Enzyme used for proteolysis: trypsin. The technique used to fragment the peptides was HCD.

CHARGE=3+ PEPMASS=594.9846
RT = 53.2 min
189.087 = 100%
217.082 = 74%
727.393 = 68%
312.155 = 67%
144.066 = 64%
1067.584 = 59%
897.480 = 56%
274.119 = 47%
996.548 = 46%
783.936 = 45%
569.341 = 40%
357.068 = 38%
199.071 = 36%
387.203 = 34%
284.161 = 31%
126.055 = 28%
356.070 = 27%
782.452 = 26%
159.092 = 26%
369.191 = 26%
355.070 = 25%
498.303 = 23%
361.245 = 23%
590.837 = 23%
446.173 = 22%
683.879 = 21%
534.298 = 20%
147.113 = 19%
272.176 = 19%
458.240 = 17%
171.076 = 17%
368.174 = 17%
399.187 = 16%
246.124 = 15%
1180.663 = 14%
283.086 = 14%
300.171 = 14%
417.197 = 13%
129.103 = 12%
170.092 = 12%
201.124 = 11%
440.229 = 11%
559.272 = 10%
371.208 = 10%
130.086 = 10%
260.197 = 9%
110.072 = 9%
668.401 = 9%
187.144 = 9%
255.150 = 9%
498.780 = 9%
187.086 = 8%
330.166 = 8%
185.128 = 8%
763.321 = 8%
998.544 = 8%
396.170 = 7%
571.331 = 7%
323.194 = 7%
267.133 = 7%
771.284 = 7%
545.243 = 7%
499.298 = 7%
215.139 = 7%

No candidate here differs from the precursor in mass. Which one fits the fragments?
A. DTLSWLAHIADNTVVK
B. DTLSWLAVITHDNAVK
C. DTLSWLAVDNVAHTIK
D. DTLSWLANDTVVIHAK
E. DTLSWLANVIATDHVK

Choose C, DTLSWLAVDNVAHTIK.

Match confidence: very strong, 99%
Ions assigned:
110.07,imm. H
129.10,y1-H2O
130.09,y1-NH3
147.11,y1
159.09,imm. W
185.13,internal LA
187.14,internal TL-CO
189.09,a2
199.07,b2-H2O
201.12,internal LS
215.14,internal TL
217.08,b2
246.12,internal SW-CO
260.20,y2
272.18,internal WL-CO
274.12,internal SW
300.17,internal WL
312.16,b3-H2O
330.17,b3
361.25,y3
369.19,internal LSW-H2O
371.21,internal WLA
387.20,internal LSW
399.19,b4-H2O
417.20,b4
458.24,internal SWLA
498.30,y4
498.78,y9 2+
534.30,y10 2+
569.34,y5
590.84,y11 2+
683.88,y12 2+
727.39,y13 2+
782.45,y7
783.94,y14 2+
897.48,y8
996.55,y9
1067.58,y10
1180.66,y11